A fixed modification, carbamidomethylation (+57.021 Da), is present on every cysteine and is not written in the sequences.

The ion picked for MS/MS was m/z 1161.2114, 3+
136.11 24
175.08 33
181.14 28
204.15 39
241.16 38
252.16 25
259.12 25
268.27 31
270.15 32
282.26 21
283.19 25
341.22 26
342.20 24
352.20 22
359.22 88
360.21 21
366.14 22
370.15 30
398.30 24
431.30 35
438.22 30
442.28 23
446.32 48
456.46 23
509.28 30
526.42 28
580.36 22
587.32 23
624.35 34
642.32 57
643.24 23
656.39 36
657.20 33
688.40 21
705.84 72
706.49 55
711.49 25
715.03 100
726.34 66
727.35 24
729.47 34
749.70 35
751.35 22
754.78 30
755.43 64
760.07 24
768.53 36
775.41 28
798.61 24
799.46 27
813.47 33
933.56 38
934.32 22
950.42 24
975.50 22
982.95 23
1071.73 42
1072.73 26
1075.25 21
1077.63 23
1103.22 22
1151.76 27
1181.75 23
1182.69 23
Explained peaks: nothing assigned
Best match: not identified

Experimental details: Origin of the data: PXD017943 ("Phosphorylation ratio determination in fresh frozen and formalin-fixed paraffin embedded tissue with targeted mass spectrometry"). Sample organism: Homo sapiens. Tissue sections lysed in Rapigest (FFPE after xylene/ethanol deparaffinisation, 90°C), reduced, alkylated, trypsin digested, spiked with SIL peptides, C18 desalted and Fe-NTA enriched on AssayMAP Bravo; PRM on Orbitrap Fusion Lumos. Recorded for this sample: material: fresh frozen brain tissue; clinical group: glioblastoma multiforme. Mass spectrometer: Orbitrap Fusion Lumos. Expect fragment mass errors of up to 0.5 m/z.